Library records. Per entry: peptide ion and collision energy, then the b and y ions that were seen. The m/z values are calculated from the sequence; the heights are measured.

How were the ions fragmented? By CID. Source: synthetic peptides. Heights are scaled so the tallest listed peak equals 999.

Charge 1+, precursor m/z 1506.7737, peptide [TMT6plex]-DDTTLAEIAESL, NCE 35
m/z = 1375.68; i = 390; assignment = b11
m/z = 1288.65; i = 649; assignment = b10
m/z = 1162.58; i = 20; assignment = y11
m/z = 1159.60; i = 609; assignment = b9
m/z = 1088.57; i = 769; assignment = b8
m/z = 975.48; i = 999; assignment = b7
m/z = 846.44; i = 500; assignment = b6
m/z = 775.40; i = 330; assignment = b5
m/z = 732.38; i = 10; assignment = y7
m/z = 662.32; i = 120; assignment = b4
m/z = 561.27; i = 70; assignment = b3
m/z = 460.22; i = 60; assignment = b2

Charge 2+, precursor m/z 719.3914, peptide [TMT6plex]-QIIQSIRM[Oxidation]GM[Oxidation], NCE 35
m/z = 1272.73; i = 70; assignment = b9
m/z = 1215.71; i = 50; assignment = b8
m/z = 1080.55; i = 320; assignment = y9
m/z = 1068.67; i = 160; assignment = b7
m/z = 967.47; i = 420; assignment = y8
m/z = 912.57; i = 290; assignment = b6
m/z = 854.39; i = 210; assignment = y7
m/z = 799.49; i = 170; assignment = b5
m/z = 726.33; i = 90; assignment = y6
m/z = 712.46; i = 350; assignment = b4
m/z = 639.30; i = 100; assignment = y5
m/z = 636.87; i = 999; assignment = b9^2
m/z = 608.36; i = 140; assignment = b8^2
m/z = 584.40; i = 519; assignment = b3
m/z = 540.78; i = 20; assignment = y9^2
m/z = 534.84; i = 470; assignment = b7^2
m/z = 526.21; i = 290; assignment = y4
m/z = 484.24; i = 40; assignment = y8^2
m/z = 471.31; i = 549; assignment = b2
m/z = 370.11; i = 80; assignment = y3
m/z = 358.23; i = 519; assignment = b1
m/z = 223.07; i = 20; assignment = y2

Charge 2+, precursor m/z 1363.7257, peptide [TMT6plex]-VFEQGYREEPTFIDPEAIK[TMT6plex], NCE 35
m/z = 1940.96; i = 999; assignment = b14
m/z = 1825.93; i = 50; assignment = b13
m/z = 1712.85; i = 20; assignment = b12
m/z = 1565.78; i = 10; assignment = b11
m/z = 1367.68; i = 30; assignment = b9
m/z = 1238.64; i = 30; assignment = b8
m/z = 1199.61; i = 10; assignment = y18^2
m/z = 1176.09; i = 30; assignment = b18^2
m/z = 1161.67; i = 20; assignment = y8
m/z = 1119.55; i = 20; assignment = b17^2
m/z = 1109.59; i = 10; assignment = b7
m/z = 1084.03; i = 10; assignment = b16^2
m/z = 1061.55; i = 20; assignment = y16^2
m/z = 970.98; i = 120; assignment = b14^2
m/z = 953.49; i = 10; assignment = b6
m/z = 901.52; i = 30; assignment = y6
m/z = 786.49; i = 629; assignment = y5
m/z = 560.40; i = 60; assignment = y3
m/z = 489.36; i = 20; assignment = y2

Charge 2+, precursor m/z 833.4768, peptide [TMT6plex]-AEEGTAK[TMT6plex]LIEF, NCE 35
m/z = 1365.75; i = 80; assignment = y10
m/z = 1258.74; i = 10; assignment = b8
m/z = 1236.70; i = 120; assignment = y9
m/z = 1145.66; i = 20; assignment = b7
m/z = 1107.66; i = 200; assignment = y8
m/z = 1050.64; i = 40; assignment = y7
m/z = 949.59; i = 60; assignment = y6
m/z = 878.55; i = 80; assignment = y5
m/z = 788.40; i = 80; assignment = b6
m/z = 750.94; i = 999; assignment = b10^2
m/z = 717.36; i = 60; assignment = b5
m/z = 686.42; i = 899; assignment = b9^2
m/z = 629.87; i = 819; assignment = b8^2
m/z = 616.31; i = 160; assignment = b4
m/z = 573.33; i = 470; assignment = b7^2
m/z = 559.29; i = 210; assignment = b3
m/z = 430.25; i = 120; assignment = b2
m/z = 301.21; i = 40; assignment = b1

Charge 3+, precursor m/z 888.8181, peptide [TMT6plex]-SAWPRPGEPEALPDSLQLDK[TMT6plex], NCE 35
m/z = 1837.97; i = 18; assignment = y15
m/z = 1732.89; i = 35; assignment = b14
m/z = 1617.86; i = 35; assignment = b13
m/z = 1554.86; i = 140; assignment = y12
m/z = 1520.81; i = 193; assignment = b12
m/z = 1407.72; i = 53; assignment = b11
m/z = 1336.68; i = 53; assignment = b10
m/z = 1328.76; i = 88; assignment = y10
m/z = 1257.73; i = 53; assignment = y9
m/z = 1174.63; i = 123; assignment = y19^2
m/z = 1144.64; i = 999; assignment = y8
m/z = 1139.11; i = 53; assignment = y18^2
m/z = 1110.59; i = 105; assignment = b8
m/z = 1087.58; i = 88; assignment = b18^2
m/z = 1047.59; i = 70; assignment = y7
m/z = 1046.07; i = 105; assignment = y17^2
m/z = 1031.03; i = 210; assignment = b17^2
m/z = 997.54; i = 35; assignment = y16^2
m/z = 981.55; i = 35; assignment = b7
m/z = 967.00; i = 123; assignment = b16^2
m/z = 932.56; i = 596; assignment = y6
m/z = 924.53; i = 35; assignment = b6
m/z = 919.49; i = 18; assignment = y15^2
m/z = 870.96; i = 175; assignment = y14^2
m/z = 842.45; i = 35; assignment = y13^2
m/z = 827.47; i = 35; assignment = b5
m/z = 809.43; i = 35; assignment = b13^2
m/z = 777.93; i = 18; assignment = y12^2
m/z = 729.41; i = 35; assignment = y11^2
m/z = 671.37; i = 18; assignment = b4
m/z = 629.37; i = 18; assignment = y9^2
m/z = 574.32; i = 70; assignment = b3
m/z = 524.30; i = 18; assignment = y7^2
m/z = 491.30; i = 18; assignment = y2

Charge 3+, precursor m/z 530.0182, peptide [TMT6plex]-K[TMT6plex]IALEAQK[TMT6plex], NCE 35
m/z = 1084.71; i = 20; assignment = b6
m/z = 1013.68; i = 40; assignment = b5
m/z = 1001.62; i = 30; assignment = y7
m/z = 888.54; i = 80; assignment = y6
m/z = 884.63; i = 50; assignment = b4
m/z = 817.50; i = 150; assignment = y5
m/z = 771.55; i = 30; assignment = b3
m/z = 704.41; i = 210; assignment = y4
m/z = 700.51; i = 20; assignment = b2
m/z = 606.89; i = 200; assignment = b7^2
m/z = 587.43; i = 50; assignment = b1
m/z = 575.37; i = 350; assignment = y3
m/z = 542.86; i = 200; assignment = b6^2
m/z = 507.34; i = 839; assignment = b5^2
m/z = 504.33; i = 210; assignment = y2
m/z = 501.31; i = 999; assignment = y7^2
m/z = 442.82; i = 290; assignment = b4^2
m/z = 386.28; i = 430; assignment = b3^2
m/z = 376.28; i = 230; assignment = y1
m/z = 350.76; i = 150; assignment = b2^2
m/z = 294.22; i = 110; assignment = b1^2
m/z = 288.19; i = 30; assignment = y3^2

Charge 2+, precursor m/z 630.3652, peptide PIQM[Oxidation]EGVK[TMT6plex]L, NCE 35
m/z = 1049.59; i = 90; assignment = y7
m/z = 921.53; i = 270; assignment = y6
m/z = 774.49; i = 270; assignment = y5
m/z = 771.37; i = 160; assignment = b7
m/z = 672.30; i = 40; assignment = b6
m/z = 645.45; i = 480; assignment = y4
m/z = 615.28; i = 220; assignment = b5
m/z = 588.43; i = 130; assignment = y3
m/z = 581.84; i = 60; assignment = y8^2
m/z = 564.82; i = 999; assignment = b8^2
m/z = 525.30; i = 220; assignment = y7^2
m/z = 489.36; i = 689; assignment = y2
m/z = 486.24; i = 100; assignment = b4
m/z = 461.27; i = 20; assignment = y6^2
m/z = 387.75; i = 30; assignment = y5^2
m/z = 339.20; i = 170; assignment = b3
m/z = 211.14; i = 40; assignment = b2

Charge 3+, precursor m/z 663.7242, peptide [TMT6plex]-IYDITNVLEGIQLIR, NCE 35
m/z = 1460.82; i = 28; assignment = b11
m/z = 1290.71; i = 28; assignment = b9
m/z = 1161.67; i = 42; assignment = b8
m/z = 1048.59; i = 222; assignment = b7
m/z = 1040.65; i = 69; assignment = y9
m/z = 949.52; i = 250; assignment = b6
m/z = 941.58; i = 333; assignment = y8
m/z = 835.48; i = 55; assignment = b5
m/z = 828.49; i = 500; assignment = y7
m/z = 742.43; i = 55; assignment = y13^2
m/z = 734.43; i = 166; assignment = b4
m/z = 699.45; i = 777; assignment = y6
m/z = 684.91; i = 42; assignment = y12^2
m/z = 642.43; i = 999; assignment = y5
m/z = 628.37; i = 416; assignment = y11^2
m/z = 621.34; i = 388; assignment = b3
m/z = 577.85; i = 263; assignment = y10^2
m/z = 529.35; i = 694; assignment = y4
m/z = 520.83; i = 208; assignment = y9^2
m/z = 506.32; i = 125; assignment = b2
m/z = 471.29; i = 250; assignment = y8^2
m/z = 414.75; i = 55; assignment = y7^2
m/z = 401.29; i = 361; assignment = y3
m/z = 343.25; i = 83; assignment = b1
m/z = 288.20; i = 569; assignment = y2